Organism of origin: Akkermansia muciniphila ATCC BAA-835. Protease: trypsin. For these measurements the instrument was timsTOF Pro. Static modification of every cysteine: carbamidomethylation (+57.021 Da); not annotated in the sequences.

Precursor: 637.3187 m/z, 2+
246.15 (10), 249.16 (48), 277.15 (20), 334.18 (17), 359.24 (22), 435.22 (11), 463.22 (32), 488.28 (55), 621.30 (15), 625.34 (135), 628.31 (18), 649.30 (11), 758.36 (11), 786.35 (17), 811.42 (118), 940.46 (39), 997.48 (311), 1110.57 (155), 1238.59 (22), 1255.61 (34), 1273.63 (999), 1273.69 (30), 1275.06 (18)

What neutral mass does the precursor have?
M = (m/z − 1.00728) × 2 = 1272.623 Da.

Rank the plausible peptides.
#1 YLGEWHEIAR: 99%

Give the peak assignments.
  246.15 y2
  359.24 y3
  488.28 y4
  625.34 y5
  811.42 y6
  940.46 y7
  997.48 y8
  1110.57 y9
  277.15 b2
  334.18 b3
  463.22 b4
  649.30 b5
  786.35 b6
  249.16 a2
  435.22 a4
  621.30 a5
  758.36 a6
  628.31 prec-H2O^2
  1273.63 prec

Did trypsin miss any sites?
None.

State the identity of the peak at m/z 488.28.
The ion y4 gives the peak at m/z 488.28; it corresponds to the last 4 residues (EIAR), charge 1+.

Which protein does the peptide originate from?
Lipocalin family protein (Amuc_1177, B2URB7), residues 30 to 39.